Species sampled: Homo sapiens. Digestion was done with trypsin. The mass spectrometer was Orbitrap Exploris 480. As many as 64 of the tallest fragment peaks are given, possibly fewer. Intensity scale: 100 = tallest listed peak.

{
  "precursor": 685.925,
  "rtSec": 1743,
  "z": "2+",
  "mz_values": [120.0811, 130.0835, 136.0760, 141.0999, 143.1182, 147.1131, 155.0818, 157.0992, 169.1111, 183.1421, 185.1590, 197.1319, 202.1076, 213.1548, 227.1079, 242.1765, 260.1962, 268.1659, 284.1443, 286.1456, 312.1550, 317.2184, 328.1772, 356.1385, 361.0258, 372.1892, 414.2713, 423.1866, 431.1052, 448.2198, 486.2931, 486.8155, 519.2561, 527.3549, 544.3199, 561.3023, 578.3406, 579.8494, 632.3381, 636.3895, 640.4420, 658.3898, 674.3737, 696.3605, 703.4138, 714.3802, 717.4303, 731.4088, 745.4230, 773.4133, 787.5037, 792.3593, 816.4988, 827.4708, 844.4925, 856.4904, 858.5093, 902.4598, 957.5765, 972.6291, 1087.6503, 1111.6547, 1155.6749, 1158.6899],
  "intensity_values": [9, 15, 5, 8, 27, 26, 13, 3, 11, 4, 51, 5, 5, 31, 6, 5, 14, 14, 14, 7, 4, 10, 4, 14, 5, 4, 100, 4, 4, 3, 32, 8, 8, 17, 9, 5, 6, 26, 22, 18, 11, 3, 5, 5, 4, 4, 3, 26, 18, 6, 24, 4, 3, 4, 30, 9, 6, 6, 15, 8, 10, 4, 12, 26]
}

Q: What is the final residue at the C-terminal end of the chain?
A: K, lysine.

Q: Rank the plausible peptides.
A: VLADK(+57.02)FIIPGLK (confidence 90%)

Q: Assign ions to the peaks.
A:
ion	m/z
immonium F	120.0811
y1	147.1131
internal PG	155.0818
y2	260.1962
internal IPG	268.1659
y3	317.2184
internal ADK(+57.02)	372.1892
y4	414.2713
internal DK(+57.02)F	448.2198
y8++	486.8155
internal ADK(+57.02)F	519.2561
y5	527.3549
internal DK(+57.02)FI	561.3023
y10++	579.8494
y11++	636.3895
y6	640.4420
a6	703.4138
b6-NH3	714.3802
b6	731.4088
y7	787.5037
a7	816.4988
b7-NH3	827.4708
b7	844.4925
b8	957.5765
y8	972.6291
y9	1087.6503
b10	1111.6547
y10	1158.6899

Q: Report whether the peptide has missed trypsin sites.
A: None present.

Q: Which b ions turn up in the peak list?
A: b6, b7, b8 and b10.

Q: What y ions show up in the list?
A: y1, y2, y3, y4, y5, y6, y7, y8, y9, y10 and y11.

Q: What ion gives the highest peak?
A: m/z 414.2713 is due to y4, that is, the last 4 residues (PGLK), charge 1+.